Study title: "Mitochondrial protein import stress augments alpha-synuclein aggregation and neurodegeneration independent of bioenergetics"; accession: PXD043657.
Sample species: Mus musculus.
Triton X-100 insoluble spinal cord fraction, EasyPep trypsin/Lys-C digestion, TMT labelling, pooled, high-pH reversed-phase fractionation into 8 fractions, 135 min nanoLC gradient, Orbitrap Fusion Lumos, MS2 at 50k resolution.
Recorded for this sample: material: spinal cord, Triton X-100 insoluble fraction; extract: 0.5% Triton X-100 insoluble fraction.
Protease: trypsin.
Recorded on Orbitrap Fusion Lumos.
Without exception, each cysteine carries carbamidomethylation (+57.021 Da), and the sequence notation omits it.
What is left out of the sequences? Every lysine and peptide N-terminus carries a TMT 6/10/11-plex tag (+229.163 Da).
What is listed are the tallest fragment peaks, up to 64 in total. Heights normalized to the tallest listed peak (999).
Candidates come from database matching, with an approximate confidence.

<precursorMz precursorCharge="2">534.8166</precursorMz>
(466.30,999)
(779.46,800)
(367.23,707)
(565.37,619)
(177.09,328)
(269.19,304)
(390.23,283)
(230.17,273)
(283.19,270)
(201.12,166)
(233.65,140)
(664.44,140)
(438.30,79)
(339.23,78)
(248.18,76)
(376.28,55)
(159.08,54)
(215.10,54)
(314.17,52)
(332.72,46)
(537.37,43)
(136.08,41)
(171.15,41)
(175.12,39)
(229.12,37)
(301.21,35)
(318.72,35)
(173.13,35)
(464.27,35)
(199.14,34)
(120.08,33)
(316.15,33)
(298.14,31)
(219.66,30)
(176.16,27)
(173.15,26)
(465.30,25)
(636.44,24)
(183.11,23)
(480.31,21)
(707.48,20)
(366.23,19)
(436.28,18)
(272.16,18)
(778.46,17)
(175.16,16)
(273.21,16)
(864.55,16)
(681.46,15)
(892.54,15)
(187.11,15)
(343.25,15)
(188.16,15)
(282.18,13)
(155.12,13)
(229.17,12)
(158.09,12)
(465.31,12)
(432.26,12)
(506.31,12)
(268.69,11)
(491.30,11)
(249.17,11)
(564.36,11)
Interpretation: HVVVDLSA (prob. 98%)
Molecular formula: C45[13C]4H82N11[15N]O14 | Bonds covered: 6 of 7 | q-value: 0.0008 | Protein's organism: Mus musculus | Neutral mass: 1067.619 Da | Residues the ladder does not order: S7-A8
Peaks accounted for:
  466.30 b2
  779.46 b5
  367.23 b1
  565.37 b3
  177.09 y2
  390.23 b5++
  230.17 tag ion
  201.12 int. LS
  664.44 b4
  438.30 a2
  339.23 a1
  159.08 y2-H2O
  215.10 int. VD
  314.17 int. VVD
  332.72 b4++
  537.37 a3
  171.15 int. VV-CO
  229.12 int. DL
  173.13 int. LS-CO
  199.14 int. VV
  316.15 int. DLS
  298.14 int. DLS-H2O
  636.44 a4
  183.11 int. LS-H2O
  272.16 y3-H2O
  864.55 a6
  892.54 b6
  187.11 int. VD-CO